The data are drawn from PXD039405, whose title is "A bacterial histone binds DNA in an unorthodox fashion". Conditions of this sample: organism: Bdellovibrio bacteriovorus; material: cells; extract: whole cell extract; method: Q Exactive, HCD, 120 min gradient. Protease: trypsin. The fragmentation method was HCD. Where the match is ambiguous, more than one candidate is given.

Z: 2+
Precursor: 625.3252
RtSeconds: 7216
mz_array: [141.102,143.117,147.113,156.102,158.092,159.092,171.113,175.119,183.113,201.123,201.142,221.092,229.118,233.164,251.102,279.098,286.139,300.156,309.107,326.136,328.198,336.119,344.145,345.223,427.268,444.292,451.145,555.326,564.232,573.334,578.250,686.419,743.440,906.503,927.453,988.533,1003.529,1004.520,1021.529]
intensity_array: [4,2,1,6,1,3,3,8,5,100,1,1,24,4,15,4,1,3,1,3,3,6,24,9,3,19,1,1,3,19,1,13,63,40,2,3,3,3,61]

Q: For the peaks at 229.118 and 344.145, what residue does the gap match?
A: The residue mass of aspartate (D) is 115.027, which matches the gap of 115.027.

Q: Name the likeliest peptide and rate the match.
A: DIDYGLEVGIR
Conf.: 99%
Next best: none in contention

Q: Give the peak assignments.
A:
ion	m/z
internal GL-CO	143.117
y1-NH3+	158.092
internal GL	171.113
y1+	175.119
a2+	201.123
internal YG	221.092
b2+	229.118
internal DY-CO	251.102
internal DY	279.098
internal EVG	286.139
internal GLE	300.156
b3-H2O+	326.136
y3-NH3+	328.198
internal DYG	336.119
b3+	344.145
y3+	345.223
y4-NH3+	427.268
y4+	444.292
y5-H2O+	555.326
b5+	564.232
y5+	573.334
y6+	686.419
y7+	743.440
y8+	906.503
y9+	1021.529